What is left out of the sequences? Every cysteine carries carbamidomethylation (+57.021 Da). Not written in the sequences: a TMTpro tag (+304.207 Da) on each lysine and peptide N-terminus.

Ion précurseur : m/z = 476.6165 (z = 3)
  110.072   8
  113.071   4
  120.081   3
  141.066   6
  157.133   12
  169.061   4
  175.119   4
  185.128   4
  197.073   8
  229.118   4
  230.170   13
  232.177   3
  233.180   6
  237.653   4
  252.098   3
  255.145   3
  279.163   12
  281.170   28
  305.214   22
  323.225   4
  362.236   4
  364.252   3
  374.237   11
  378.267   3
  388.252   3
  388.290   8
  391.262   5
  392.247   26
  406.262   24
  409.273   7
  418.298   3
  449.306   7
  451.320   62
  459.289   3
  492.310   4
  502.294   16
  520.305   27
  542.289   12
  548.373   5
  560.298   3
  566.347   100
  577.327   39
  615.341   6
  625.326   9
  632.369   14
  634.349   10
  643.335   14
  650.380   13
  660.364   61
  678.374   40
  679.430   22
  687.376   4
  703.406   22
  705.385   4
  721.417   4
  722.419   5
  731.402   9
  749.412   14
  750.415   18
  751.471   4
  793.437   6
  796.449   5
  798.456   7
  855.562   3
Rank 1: SQGTALDK
Confidence: very strong, 99%
Modified residues: only the fixed ones
Error: -0.0 ppm
Cleavages seen: 7 of 7
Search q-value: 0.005
From protein: Malate dehydrogenase (MDH1, A0A9F2R429)
Residues whose order the peaks leave open: none
Ion assignments:
internal AL-28	157.13
internal AL	185.13
internal LD	229.12
whole tag	305.21
a1	364.25
b1	392.25
y1	451.32
a2	492.31
b2-18	502.29
b2	520.31
b3-17	560.30
y2	566.35
b3	577.33
a4	650.38
b4-18	660.36
b4	678.37
y3	679.43
a5	721.42
b5-18	731.40
b5	749.41

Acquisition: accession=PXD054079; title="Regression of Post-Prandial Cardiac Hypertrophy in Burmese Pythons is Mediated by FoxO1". Biological source: Python bivittatus. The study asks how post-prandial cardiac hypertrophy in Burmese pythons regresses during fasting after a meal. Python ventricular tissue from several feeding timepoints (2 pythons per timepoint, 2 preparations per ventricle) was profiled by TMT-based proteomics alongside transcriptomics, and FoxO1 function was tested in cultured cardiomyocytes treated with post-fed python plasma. Sample details: material: heart ventricle tissue; mixed: pooled feeding timepoints (TMT multiplex). The peptides result from digestion with trypsin. Spectra were acquired on Q Exactive HF-X. Multiply charged fragments may be listed at their singly charged m/z, since the data were charge-deconvoluted.